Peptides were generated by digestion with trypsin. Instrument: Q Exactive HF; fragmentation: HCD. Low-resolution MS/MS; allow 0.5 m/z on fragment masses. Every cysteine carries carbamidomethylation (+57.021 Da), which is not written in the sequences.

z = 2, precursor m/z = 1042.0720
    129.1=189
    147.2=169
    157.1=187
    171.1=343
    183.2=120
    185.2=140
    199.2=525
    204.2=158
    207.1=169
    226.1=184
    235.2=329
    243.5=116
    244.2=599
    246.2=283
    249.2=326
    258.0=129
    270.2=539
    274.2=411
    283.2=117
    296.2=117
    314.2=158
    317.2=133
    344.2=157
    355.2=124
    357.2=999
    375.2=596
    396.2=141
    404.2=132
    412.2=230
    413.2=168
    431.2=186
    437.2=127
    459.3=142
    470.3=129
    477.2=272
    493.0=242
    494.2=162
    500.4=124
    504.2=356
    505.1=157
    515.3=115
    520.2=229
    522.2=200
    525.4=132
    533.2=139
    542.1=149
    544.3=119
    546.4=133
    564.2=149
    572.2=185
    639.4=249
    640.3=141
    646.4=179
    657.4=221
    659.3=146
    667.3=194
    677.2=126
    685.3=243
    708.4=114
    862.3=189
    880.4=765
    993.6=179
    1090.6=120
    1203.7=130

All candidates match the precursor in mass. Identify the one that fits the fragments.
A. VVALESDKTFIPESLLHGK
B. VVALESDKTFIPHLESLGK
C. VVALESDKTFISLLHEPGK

Which one? B, VVALESDKTFIPHLESLGK.

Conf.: almost certain, 99%
Annotation: 129.1: y1-H2O; 147.2: y1; 171.1: a2; 199.2: b2; 204.2: y2; 270.2: b3; 317.2: y3; 355.2: a4; 404.2: y4; 515.3: y5-H2O; 533.2: y5; 646.4: y6; 880.4: y8; 993.6: y9; 1090.6: b10; 1203.7: b11